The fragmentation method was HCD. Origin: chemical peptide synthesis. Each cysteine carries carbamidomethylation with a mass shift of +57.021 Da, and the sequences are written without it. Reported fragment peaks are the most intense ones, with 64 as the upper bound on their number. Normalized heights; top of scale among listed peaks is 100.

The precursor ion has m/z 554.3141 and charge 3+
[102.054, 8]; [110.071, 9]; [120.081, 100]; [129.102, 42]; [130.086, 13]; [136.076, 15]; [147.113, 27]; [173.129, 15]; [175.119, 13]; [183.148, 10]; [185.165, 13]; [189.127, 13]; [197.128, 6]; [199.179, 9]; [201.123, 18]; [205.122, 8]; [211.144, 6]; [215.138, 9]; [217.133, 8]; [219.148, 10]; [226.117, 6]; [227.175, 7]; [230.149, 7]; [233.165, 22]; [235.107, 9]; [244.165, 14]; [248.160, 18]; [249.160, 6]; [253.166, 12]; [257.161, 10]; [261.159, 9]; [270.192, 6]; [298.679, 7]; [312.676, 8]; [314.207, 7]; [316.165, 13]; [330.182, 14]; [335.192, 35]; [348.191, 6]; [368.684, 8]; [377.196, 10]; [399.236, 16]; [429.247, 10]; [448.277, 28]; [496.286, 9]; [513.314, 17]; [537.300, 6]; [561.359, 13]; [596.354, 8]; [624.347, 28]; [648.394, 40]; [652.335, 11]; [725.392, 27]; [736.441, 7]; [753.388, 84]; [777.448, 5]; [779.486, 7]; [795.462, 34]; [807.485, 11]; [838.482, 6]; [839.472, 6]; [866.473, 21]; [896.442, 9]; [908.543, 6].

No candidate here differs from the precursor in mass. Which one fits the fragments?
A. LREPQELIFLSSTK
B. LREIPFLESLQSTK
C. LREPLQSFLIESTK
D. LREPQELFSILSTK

Answer: D, LREPQELFSILSTK.

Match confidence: high
Explained peaks:
imm. F	120.081
b6	753.388
y1-H2O	129.102
y6	648.394
y3	335.192
y7	795.462
y4	448.277
b5	624.347
a6	725.392
y1	147.113
internal-LF-CO	233.165
b7	866.473
internal-SI	201.123
y2	248.160
b3	399.236
internal-SI-CO	173.129
internal-LFS-H2O	330.182
y5	561.359
y1-NH3	130.086
b2-NH3	253.166
b6++	377.196
internal-LF	261.159
b4	496.286
internal-FS	235.107
internal-IL-CO	199.179
b6-NH3++	368.684
imm. E	102.054
a5	596.354
b5++	312.676
internal-SIL	314.207
internal-IL	227.175
y2-H2O	230.149
b2	270.192
internal-PQ	226.117
y8	908.543
internal-LFS	348.191
a7	838.482
y7-H2O	777.448